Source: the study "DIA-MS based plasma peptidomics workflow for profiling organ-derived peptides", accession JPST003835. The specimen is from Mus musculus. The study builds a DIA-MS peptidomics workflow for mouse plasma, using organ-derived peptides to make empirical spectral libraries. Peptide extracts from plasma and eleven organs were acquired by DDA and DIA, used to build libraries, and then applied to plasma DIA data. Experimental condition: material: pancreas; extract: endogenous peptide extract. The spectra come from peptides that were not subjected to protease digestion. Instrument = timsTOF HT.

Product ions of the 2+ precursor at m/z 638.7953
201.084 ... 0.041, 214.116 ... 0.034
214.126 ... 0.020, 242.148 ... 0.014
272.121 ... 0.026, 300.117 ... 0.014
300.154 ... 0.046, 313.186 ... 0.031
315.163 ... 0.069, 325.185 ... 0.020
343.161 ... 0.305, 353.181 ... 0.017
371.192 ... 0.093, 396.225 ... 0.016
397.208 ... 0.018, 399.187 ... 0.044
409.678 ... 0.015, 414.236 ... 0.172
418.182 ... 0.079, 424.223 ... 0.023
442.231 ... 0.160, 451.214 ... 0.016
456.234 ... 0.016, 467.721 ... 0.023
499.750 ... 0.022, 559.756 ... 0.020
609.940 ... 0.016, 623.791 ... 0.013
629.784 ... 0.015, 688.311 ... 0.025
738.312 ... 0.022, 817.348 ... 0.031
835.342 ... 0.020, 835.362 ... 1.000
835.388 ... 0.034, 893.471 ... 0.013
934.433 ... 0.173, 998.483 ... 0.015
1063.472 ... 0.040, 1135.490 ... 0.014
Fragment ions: y6 738.31, y7 +P 835.36, y7^2+ 418.18, y8 +V 934.43, y8^2+ 467.72, y9 +E 1063.47, b3 +AAA 214.12, b4 +E 343.16, b5 +V 442.23, b10 998.48, b10^2+ 499.75, y7-H2O 817.35, y7-NH3^2+ 409.68, b5-H2O 424.22, a5 414.24, p-H2O^2+ 629.78, internal-AEV 300.15, internal-AAEV 371.19, internal-AEVP 397.21, internal-PSRDTM 688.31
Sequence: AAAEVPSRDTME
Estimated confidence: 90%
Alternative assignments: nothing close
Modifications: none
Formula: C51H85N15O21S
Bonds covered: 5 of 11
Source protein: Chromogranin-A (Chga, P26339)
Location: 140-151
Taxon: Mus musculus
Measured neutral mass: 1275.576 Da